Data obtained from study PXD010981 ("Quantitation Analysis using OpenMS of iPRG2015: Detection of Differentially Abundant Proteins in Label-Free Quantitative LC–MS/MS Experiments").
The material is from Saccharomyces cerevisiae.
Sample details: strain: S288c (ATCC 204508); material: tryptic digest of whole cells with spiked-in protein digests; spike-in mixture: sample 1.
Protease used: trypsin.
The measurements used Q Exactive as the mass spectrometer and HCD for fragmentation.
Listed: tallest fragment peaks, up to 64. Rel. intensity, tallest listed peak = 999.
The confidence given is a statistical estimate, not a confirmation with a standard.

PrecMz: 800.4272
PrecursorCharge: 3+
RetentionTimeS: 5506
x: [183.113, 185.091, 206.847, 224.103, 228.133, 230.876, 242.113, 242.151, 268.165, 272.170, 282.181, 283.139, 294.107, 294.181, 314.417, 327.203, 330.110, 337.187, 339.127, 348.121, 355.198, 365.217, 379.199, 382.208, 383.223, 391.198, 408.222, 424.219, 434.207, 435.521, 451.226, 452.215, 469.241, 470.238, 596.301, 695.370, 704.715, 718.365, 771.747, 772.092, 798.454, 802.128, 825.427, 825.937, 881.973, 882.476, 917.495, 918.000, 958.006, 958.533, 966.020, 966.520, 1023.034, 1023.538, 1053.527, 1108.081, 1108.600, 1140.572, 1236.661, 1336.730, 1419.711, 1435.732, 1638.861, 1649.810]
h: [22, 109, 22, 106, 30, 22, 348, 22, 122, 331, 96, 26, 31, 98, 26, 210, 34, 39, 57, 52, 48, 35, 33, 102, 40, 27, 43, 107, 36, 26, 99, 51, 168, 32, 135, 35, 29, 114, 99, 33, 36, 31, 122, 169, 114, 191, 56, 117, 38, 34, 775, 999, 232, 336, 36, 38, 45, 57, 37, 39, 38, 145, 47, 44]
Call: SPGLNPALTLPRPNEFVSTNFK
Certainty: 99%
Molecular formula: C109H171N29O32
Error: -2.0 ppm
Share of listed intensity explained: 75%
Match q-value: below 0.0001
Protein's organism: Saccharomyces cerevisiae
Residues whose order the peaks leave open: S1-P2, T9-L10, P11-F16, S18-T19, F21-K22
Marked peaks:
966.520	y17²⁺ isotope
966.020	y17²⁺
242.113	b3
1023.538	y18²⁺ isotope
1023.034	y18²⁺
327.203	a4
882.476	y15²⁺ isotope
469.241	b5
1435.732	y12
596.301	y5
825.427	y14²⁺
268.165	internal PGL
918.000	y16²⁺ isotope
881.973	y15²⁺
718.365	y12²⁺
185.091	b2
224.103	b3-H2O
382.208	internal PGLN
451.226	b5-H2O
294.181	y2
282.181	internal PAL
917.495	y16²⁺
452.215	b5-NH3
355.198	b4
408.222	y3
337.187	b4-H2O
1108.081	y20²⁺
695.370	y6
228.133	internal LN
391.198	y3-NH3
283.139	internal NPA